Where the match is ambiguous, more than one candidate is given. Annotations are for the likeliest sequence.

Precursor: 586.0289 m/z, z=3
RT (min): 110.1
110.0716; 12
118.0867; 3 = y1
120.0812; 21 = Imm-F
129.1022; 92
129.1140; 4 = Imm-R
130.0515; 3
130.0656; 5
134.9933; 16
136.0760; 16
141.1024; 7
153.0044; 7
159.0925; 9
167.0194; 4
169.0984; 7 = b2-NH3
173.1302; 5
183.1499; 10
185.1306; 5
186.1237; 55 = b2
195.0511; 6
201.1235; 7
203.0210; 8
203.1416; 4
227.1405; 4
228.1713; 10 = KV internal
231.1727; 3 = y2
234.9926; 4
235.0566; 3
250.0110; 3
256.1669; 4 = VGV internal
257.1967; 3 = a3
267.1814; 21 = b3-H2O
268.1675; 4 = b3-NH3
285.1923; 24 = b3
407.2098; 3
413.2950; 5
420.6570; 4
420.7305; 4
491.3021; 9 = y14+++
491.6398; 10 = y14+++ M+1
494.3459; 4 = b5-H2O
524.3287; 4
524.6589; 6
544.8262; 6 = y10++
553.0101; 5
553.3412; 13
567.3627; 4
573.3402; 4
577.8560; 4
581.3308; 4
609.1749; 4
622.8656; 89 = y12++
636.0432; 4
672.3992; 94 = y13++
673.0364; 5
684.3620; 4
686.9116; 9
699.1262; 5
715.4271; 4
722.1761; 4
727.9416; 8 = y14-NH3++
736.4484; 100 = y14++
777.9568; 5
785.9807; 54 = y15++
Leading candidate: GKVKVGVNGFGRIGRLV
Reliability: 90%
Mods: none
Calculated monoisotopic mass: 1755.0632 Da
Precursor mass error: +1.0 ppm
Neutral mass: 1755.065 Da
Order not fixed by the main ion series: G1-K2, G6-V7, N8-R15

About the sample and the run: Organisms in this study: Escherichia coli and Homo sapiens. Recorded for this sample: strain: A549; material: cells. These are peptides measured without any protease digest. For these measurements the instrument was Orbitrap Exploris 480 and fragmentation was done by HCD.